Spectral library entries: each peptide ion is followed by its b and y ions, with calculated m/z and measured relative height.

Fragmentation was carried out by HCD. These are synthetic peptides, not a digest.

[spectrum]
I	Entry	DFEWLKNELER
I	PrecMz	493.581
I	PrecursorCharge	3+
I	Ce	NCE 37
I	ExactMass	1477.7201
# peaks
175.119 | 44 <y1>
263.103 | 44 <b2>
304.162 | 22 <y2>
392.145 | 8 <b3>
394.717 | 28 <y6(2+)>
417.246 | 33 <y3>
451.259 | 17 <y7(2+)>
544.298 | 17 <y8(2+)>
546.288 | 31 <y4>
608.820 | 11 <y9(2+)>
660.331 | 100 <y5>
788.426 | 78 <y6>
901.510 | 42 <y7>

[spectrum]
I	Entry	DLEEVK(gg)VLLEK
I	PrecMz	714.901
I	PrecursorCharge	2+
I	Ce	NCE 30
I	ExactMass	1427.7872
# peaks
147.113 | 32 <y1>
229.118 | 83 <b2>
276.155 | 39 <y2>
358.161 | 49 <b3>
389.239 | 52 <y3>
471.803 | 13 <y7(2+)>
487.203 | 60 <b4>
502.324 | 50 <y4>
586.272 | 22 <b5>
600.845 | 30 <y9(2+)>
601.392 | 46 <y5>
657.387 | 12 <y10(2+)>
828.410 | 7 <b6>
843.530 | 100 <y6>
927.478 | 6 <b7>
942.598 | 69 <y7>
1040.562 | 10 <b8>
1071.641 | 98 <y8>
1153.646 | 11 <b9>
1200.683 | 67 <y9>

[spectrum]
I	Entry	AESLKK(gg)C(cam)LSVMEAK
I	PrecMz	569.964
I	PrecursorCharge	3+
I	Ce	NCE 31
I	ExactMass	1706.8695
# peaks
147.113 | 10 <y1>
201.087 | 45 <b2>
218.150 | 29 <y2>
288.119 | 9 <b3>
347.193 | 7 <y3>
389.212 | 1 <y7(2+)>
478.233 | 19 <y4>
522.779 | 1 <b8(2+)>
577.301 | 14 <y5>
590.297 | 5 <y9(2+)>
654.344 | 30 <y10(2+)>
664.333 | 44 <y6>
681.349 | 3 <b11(2+)>
710.886 | 13 <y11(2+)>
754.402 | 100 <y12(2+)>
771.436 | 2 <b6>
777.417 | 10 <y7>
818.923 | 13 <y13(2+)>
931.467 | 4 <b7>
937.448 | 12 <y8>
1179.586 | 10 <y9>

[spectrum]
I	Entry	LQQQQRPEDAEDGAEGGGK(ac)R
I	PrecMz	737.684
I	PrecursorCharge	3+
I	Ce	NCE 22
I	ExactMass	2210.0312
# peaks
175.119 | 2 <y1>
242.150 | 40 <b2>
370.208 | 8 <b3>
391.717 | 2 <b6(2+)>
402.246 | 3 <y3>
459.267 | 9 <y4>
498.267 | 3 <b4>
504.765 | 3 <b8(2+)>
509.233 | 2 <y10(2+)>
516.289 | 61 <y5>
544.752 | 2 <y11(2+)>
562.278 | 14 <b9(2+)>
597.797 | 17 <b10(2+)>
626.326 | 7 <b5>
645.331 | 41 <y6>
662.318 | 34 <b11(2+)>
715.313 | 22 <y14(2+)>
716.369 | 12 <y7>
719.831 | 38 <b12(2+)>
748.342 | 16 <b13(2+)>
773.390 | 28 <y8>
782.427 | 13 <b6>
783.861 | 37 <b14(2+)>
793.364 | 26 <y15(2+)>
848.382 | 58 <b15(2+)>
857.393 | 18 <y16(2+)>
876.893 | 13 <b16(2+)>
888.417 | 25 <y9>
905.404 | 3 <b17(2+)>
921.422 | 29 <y17(2+)>
985.452 | 100 <y18(2+)>
1017.460 | 4 <y10>
1018.967 | 4 <b19(2+)>
1088.497 | 10 <y11>
1323.629 | 3 <b11>

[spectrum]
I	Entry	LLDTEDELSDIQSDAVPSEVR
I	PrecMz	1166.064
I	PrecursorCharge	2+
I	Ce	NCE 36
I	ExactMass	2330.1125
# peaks
175.119 | 15 <y1>
227.175 | 8 <b2>
274.187 | 23 <y2>
342.202 | 8 <b3>
403.230 | 2 <y3>
443.250 | 3 <b4>
490.262 | 2 <y4>
572.293 | 2 <b5>
587.315 | 100 <y5>
686.383 | 10 <y6>
687.320 | 2 <b6>
757.420 | 31 <y7>
816.362 | 5 <b7>
872.447 | 5 <y8>
929.446 | 2 <b8>
959.479 | 14 <y9>
1087.538 | 14 <y10>
1131.505 | 1 <b10>
1200.622 | 13 <y11>
1315.649 | 7 <y12>
1402.681 | 17 <y13>
1515.765 | 6 <y14>
1644.807 | 2 <y15>
1759.834 | 2 <y16>

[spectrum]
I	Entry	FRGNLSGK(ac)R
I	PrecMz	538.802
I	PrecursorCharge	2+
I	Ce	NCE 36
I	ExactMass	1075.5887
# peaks
175.119 | 69 <y1>
304.177 | 12 <b2>
345.224 | 18 <y2>
402.246 | 11 <y3>
465.267 | 13 <y8(2+)>
475.241 | 5 <b4>
489.278 | 38 <y4>
588.325 | 12 <b5>
602.362 | 12 <y5>
675.357 | 13 <b6>
716.405 | 19 <y6>
732.379 | 23 <b7>
773.426 | 100 <y7>
902.484 | 20 <b8>